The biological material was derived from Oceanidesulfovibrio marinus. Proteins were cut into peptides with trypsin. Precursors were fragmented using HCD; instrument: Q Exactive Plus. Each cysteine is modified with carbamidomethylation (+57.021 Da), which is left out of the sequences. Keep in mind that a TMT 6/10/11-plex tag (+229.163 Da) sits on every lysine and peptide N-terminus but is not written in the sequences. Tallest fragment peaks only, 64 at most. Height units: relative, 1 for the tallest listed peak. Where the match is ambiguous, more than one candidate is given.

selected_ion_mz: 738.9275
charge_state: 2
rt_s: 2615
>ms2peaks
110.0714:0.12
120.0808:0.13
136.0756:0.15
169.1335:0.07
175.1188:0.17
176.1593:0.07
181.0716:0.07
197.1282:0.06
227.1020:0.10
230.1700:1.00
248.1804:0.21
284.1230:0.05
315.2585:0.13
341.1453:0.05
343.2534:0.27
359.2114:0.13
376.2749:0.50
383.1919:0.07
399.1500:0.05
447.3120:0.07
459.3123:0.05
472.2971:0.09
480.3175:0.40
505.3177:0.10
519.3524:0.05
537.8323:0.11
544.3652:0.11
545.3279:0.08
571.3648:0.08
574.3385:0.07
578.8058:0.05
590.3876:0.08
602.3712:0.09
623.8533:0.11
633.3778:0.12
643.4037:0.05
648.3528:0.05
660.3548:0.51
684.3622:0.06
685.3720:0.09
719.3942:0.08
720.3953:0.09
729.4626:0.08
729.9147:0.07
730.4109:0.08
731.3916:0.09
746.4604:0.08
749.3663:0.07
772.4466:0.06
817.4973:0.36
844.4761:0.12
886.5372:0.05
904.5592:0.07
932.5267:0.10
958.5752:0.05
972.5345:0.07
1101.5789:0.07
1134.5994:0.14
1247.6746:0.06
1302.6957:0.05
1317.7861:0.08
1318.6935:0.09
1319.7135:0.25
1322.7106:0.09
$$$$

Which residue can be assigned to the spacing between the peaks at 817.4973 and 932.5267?
Subtraction gives 115.0294, which matches the residue mass of aspartate (D) (115.0269).

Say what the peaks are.
whole tag = 230.1700; a1 = 315.2585; b1 = 343.2534; y1 = 376.2749; y2 = 505.3177; b2 = 545.3279; y3 = 633.3778; b3 = 660.3548; precursor-H2O++ = 729.9147; precursor-NH3++ = 730.4109; b4 = 731.3916; y4 = 746.4604; y5 = 817.4973; b5 = 844.4761; y6 = 932.5267; b6 = 972.5345; b7 = 1101.5789; y7 = 1134.5994

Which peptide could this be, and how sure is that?
LW(ox)DALQEK (fairly confident)

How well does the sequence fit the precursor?
The expected m/z is 738.9268, making the error +1.0 ppm.